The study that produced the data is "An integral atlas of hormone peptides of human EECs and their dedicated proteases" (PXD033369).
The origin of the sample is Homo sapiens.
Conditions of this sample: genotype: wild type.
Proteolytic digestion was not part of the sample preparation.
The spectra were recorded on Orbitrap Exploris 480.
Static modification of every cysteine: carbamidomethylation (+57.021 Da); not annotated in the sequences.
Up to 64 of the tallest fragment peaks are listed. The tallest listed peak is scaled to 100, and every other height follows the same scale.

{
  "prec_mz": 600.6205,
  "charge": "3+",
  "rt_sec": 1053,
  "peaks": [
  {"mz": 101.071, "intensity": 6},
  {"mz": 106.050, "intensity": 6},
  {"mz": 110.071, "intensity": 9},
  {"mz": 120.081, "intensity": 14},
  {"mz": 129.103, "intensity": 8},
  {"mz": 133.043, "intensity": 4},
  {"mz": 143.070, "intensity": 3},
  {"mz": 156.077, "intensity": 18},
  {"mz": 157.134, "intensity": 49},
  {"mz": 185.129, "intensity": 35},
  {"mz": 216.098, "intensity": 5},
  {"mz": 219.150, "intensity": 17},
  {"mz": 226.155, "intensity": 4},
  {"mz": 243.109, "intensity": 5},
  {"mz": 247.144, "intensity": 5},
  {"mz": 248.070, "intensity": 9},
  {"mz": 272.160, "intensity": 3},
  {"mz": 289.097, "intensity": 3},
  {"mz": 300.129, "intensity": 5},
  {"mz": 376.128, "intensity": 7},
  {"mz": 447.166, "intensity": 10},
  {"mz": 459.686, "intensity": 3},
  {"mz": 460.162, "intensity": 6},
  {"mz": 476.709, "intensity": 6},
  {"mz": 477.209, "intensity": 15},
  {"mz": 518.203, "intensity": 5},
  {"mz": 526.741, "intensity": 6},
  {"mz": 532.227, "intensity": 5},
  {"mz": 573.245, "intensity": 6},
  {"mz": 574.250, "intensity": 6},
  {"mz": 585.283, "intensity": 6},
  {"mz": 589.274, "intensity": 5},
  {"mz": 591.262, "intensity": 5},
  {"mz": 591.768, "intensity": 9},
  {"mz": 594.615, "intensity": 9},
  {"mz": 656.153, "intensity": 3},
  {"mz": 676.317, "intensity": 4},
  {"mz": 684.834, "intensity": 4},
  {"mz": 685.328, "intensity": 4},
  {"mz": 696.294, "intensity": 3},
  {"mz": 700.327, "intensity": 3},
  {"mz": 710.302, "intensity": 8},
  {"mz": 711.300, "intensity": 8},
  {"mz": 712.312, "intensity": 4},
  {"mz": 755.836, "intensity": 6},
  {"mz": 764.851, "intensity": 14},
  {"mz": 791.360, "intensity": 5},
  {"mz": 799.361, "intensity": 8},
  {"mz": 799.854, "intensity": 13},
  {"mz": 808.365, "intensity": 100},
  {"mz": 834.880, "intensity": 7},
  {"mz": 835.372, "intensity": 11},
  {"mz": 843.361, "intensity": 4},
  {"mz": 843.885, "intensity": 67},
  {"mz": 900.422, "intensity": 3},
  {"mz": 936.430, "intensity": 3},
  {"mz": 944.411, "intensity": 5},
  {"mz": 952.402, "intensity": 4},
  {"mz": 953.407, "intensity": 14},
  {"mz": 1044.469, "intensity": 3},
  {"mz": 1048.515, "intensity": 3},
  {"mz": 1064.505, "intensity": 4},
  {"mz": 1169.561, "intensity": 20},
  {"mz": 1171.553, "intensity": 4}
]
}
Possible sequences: {"LASCQAPKTFKSCSQS": 0.99}
Modified residues: only the fixed ones | Chemical formula: C74H122N22O26S2 | Calculated monoisotopic mass: 1798.8342 Da | Share of listed intensity explained: 68% | Bonds covered: 9 of 15 | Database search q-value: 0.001 | Species: Homo sapiens | Observed mass: 1798.840 Da
Interpreted peaks:
- y1, 106.050
- y6, 696.294
- y7, 843.361
- y8, 944.411
- y10, 1169.561
- y10++, 585.283
- y12++, 684.834
- y13++, 764.851
- y14++, 808.365
- y15++, 843.885
- b2, 185.129
- b3, 272.160
- y2-H2O, 216.098
- y12-NH3++, 676.317
- y13-H2O++, 755.836
- y14-H2O++, 799.361
- y14-NH3++, 799.854
- y15-H2O++, 834.880
- y15-NH3++, 835.372
- b7-NH3, 711.300
- a2, 157.134
- prec-H2O+++, 594.615
- prec++, 900.422
- int(PK), 226.155
- int(SC), 248.070
- int(CQ), 289.097
- int(SCQ), 376.128
- int(ASCQ), 447.166
- imm(Q), 101.071
- imm(F), 120.081
- imm(C(cam)), 133.043